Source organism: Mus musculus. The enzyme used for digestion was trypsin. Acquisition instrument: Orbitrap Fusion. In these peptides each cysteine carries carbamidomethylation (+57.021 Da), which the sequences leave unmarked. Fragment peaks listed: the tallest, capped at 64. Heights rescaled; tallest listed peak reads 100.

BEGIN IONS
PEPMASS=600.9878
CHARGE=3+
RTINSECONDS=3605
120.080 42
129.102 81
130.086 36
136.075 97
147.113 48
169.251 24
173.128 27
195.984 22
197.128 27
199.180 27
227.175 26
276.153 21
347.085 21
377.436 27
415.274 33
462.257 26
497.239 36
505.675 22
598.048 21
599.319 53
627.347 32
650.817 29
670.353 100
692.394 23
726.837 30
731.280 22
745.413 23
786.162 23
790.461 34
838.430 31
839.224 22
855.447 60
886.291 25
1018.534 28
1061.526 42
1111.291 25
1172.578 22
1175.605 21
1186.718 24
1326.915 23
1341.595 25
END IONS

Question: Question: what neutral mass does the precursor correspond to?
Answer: Multiplying (m/z − 1.00728) by 3 gives a neutral mass of 1799.942 Da.

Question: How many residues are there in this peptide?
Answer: 15 residues.

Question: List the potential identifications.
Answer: KQQELLDYIAHSVEK
Chance of being right: 99%

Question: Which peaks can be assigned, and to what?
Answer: 120.08 (b2-H2O^2), 129.10 (y1-H2O), 130.09 (y1-NH3), 136.08 (immonium Y), 147.11 (y1), 199.18 (internal LL-CO), 227.18 (internal LL), 276.15 (y2), 462.26 (y4), 497.24 (b4-NH3), 599.32 (y5), 627.35 (b5), 670.35 (y6), 838.43 (b7-NH3), 1061.53 (y9)